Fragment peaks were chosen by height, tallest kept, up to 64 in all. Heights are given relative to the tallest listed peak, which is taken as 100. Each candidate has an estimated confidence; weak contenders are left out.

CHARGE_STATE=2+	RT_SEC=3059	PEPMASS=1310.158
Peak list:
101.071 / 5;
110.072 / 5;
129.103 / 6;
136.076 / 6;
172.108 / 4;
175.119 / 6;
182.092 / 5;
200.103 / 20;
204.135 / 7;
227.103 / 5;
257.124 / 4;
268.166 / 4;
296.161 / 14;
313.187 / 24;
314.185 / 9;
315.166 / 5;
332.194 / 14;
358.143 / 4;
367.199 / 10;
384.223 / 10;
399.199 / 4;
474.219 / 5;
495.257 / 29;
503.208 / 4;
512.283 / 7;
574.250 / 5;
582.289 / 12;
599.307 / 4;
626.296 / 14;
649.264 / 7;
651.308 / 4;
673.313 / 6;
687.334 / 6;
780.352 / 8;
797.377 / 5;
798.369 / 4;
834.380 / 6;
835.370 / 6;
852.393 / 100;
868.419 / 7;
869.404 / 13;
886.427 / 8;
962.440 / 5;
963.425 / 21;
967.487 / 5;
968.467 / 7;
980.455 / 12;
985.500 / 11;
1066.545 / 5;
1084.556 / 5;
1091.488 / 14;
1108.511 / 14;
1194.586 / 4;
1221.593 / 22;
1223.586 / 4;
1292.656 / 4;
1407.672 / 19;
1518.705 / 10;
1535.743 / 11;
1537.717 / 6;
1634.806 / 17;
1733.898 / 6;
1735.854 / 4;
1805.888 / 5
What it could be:
#1 QAIAQSSEAVVQWLQQPEMYQGK, 90%
Modifications: none | Matched intensity: 86%
Fragment assignments: 204.135 -> y2, 332.194 -> y3, 495.257 -> y4, 626.296 -> y5, 852.393 -> y7, 980.455 -> y8, 1108.511 -> y9, 1221.593 -> y10, 1407.672 -> y11, 1535.743 -> y12, 1634.806 -> y13, 967.487 -> y16++, 200.103 -> b2, 313.187 -> b3, 384.223 -> b4, 512.283 -> b5, 599.307 -> b6, 886.427 -> b9, 985.500 -> b10, 1084.556 -> b11, 129.103 -> y1-H2O, 314.185 -> y3-H2O, 315.166 -> y3-NH3, 834.380 -> y7-H2O, 835.370 -> y7-NH3, 962.440 -> y8-H2O, 963.425 -> y8-NH3, 1091.488 -> y9-NH3, 1518.705 -> y12-NH3, 182.092 -> b2-H2O, 296.161 -> b3-NH3, 367.199 -> b4-NH3, 582.289 -> b6-NH3, 797.377 -> b8-H2O, 798.369 -> b8-NH3, 868.419 -> b9-H2O, 869.404 -> b9-NH3, 968.467 -> b10-NH3, 1066.545 -> b11-H2O, 101.071 -> a1, 172.108 -> a2, 227.103 -> int(PE), 257.124 -> int(QQ), 358.143 -> int(PEM), 649.264 -> int(PEMYQ), 136.076 -> imm(Y)

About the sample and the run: Enzymatic digestion was performed using trypsin. MS used: Q Exactive.